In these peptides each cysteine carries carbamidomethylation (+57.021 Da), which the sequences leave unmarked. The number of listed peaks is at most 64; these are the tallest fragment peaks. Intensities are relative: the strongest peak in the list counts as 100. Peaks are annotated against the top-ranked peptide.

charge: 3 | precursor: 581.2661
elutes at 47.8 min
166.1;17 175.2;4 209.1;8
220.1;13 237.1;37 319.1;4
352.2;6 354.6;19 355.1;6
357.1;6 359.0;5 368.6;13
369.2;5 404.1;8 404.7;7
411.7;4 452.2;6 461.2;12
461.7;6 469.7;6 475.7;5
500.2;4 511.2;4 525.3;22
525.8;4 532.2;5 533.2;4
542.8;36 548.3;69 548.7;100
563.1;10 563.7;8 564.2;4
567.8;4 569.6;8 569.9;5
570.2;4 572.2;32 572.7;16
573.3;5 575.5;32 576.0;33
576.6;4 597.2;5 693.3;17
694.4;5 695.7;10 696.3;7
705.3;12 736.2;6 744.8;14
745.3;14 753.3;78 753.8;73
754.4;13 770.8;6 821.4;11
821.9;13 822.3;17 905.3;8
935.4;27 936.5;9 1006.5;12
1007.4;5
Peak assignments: 175.2 y1 +R | 452.2 y3 +NY | 693.3 y5 +LQ | 821.4 y6 +Q | 935.4 y7 +N | 1006.5 y8 +A | 572.2 y9^2+ +H | 695.7 y11^2+ +SC | 753.3 y12^2+ +D | 822.3 y13^2+ +H | 548.3 y13^3+ | 237.1 b2 +VH | 352.2 b3 +D | 736.2 b6 +SCH | 368.6 b6^2+ | 404.1 b7^2+ +A | 461.2 b8^2+ +N | 525.3 b9^2+ +Q | 209.1 a2 | 220.1 b4^2+ or b2-17 | 575.5 prec-18^3+ | 694.4 y5 13C | 936.5 y7 13C | 1007.4 y8 13C
Ranked matches:
- VHDSCHANQLQNYR | confident, 99%
Molecular formula: C71H108N26O24S; Mass error: +0.8 ppm; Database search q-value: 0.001; Observed mass: 1740.776 Da; Specificity: one end was not made by the enzyme; Residues whose order the peaks leave open: S4-C5, L10-Q11, N12-Y13

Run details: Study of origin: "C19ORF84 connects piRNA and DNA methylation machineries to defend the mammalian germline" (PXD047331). The sample originates from Mus musculus. Proteins were digested with trypsin. The spectra come from Orbitrap Fusion Lumos, and fragmentation was by HCD. The fragment scans are low resolution (about ±0.5 m/z).